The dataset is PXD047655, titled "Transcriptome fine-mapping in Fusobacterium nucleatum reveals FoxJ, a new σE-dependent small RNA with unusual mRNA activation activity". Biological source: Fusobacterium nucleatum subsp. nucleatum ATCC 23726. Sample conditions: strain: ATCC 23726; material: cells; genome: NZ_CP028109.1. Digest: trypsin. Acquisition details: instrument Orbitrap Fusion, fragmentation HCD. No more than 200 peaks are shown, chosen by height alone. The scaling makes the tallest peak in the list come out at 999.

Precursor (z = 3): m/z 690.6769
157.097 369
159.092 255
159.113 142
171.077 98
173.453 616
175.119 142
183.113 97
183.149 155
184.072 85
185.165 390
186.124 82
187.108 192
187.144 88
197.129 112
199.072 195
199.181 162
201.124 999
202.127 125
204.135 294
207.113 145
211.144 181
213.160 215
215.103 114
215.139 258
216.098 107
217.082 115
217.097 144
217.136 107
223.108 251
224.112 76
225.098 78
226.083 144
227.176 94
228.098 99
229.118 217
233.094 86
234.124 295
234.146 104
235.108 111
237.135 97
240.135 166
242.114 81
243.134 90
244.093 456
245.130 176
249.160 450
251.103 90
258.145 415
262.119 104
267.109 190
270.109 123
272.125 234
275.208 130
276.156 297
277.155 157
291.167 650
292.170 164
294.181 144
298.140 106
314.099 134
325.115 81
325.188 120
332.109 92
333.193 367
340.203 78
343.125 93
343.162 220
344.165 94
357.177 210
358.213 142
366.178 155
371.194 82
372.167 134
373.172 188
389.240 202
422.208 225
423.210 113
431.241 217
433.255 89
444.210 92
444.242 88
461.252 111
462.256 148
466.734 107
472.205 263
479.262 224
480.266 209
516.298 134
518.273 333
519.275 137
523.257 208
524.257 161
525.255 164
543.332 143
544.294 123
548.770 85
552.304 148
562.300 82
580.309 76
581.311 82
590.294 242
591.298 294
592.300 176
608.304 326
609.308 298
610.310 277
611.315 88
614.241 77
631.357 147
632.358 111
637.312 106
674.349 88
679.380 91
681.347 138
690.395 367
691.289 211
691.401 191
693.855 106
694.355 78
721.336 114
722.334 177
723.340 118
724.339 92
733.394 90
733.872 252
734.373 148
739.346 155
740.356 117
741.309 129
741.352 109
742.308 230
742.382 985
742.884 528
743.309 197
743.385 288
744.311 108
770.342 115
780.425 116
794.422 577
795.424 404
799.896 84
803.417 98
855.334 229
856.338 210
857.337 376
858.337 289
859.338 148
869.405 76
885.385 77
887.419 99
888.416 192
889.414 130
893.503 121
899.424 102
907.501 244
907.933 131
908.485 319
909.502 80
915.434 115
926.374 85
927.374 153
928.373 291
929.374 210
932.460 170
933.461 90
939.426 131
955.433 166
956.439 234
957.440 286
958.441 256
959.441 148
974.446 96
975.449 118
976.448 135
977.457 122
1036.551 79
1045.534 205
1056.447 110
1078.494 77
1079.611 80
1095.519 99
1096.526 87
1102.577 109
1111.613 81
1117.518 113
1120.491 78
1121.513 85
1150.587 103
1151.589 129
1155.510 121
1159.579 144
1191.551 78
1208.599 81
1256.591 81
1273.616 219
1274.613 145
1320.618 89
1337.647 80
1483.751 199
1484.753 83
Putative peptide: VGVDTDPLNNHNLEYLEK, confident, 99%
PTMs: none
Molecular formula: C90H140N24O32
Monoisotopic mass: 2069.0065 Da
Bond coverage: 13 of 17
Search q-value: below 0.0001
From protein: Hydrolase, NUDIX family (HMPREF0397_0577, D5RBJ2)
Residues: 14-31
Fragment assignments: 157.097 (b(2)), 258.145 (y(2)-H2O), 272.125 (GVD internal), 276.156 (y(2)), 314.099 (DTD-H2O internal), 325.188 (PLN internal), 332.109 (DTD internal), 357.177 (NLE internal), 371.194 (b(4)), 373.172 (GVDT internal), 389.240 (y(3)), 552.304 (y(4)), 637.312 (y(10)(2+)), 681.347 (y(5)), 693.855 (y(11)(2+)), 694.355 (y(11)(2+) isotope), 733.872 (y(12)-NH3(2+)), 734.373 (y(12)-NH3(2+) isotope), 742.382 (y(12)(2+)), 742.884 (y(12)(2+) isotope), 743.385 (y(12)(2+) 2nd isotope), 799.896 (y(13)(2+)), 899.424 (y(15)-NH3(2+)), 907.933 (y(15)(2+)), 1045.534 (y(8)), 1159.579 (y(9)), 1256.591 (y(10)-NH3), 1273.616 (y(10)), 1274.613 (y(10) isotope), 1483.751 (y(12)), 1484.753 (y(12) isotope)
Likely interfering peptide: DINEIYISHFK, charge 2, m/z 689.86; its peaks: 229.118 (b(2)), 294.181 (y(2)), 343.162 (b(3)), 431.241 (y(3)), 472.205 (b(4)), 518.273 (y(4)), 631.357 (y(5)), 794.422 (y(6)), 907.501 (y(7)), 1036.551 (y(8)), 1150.587 (y(9))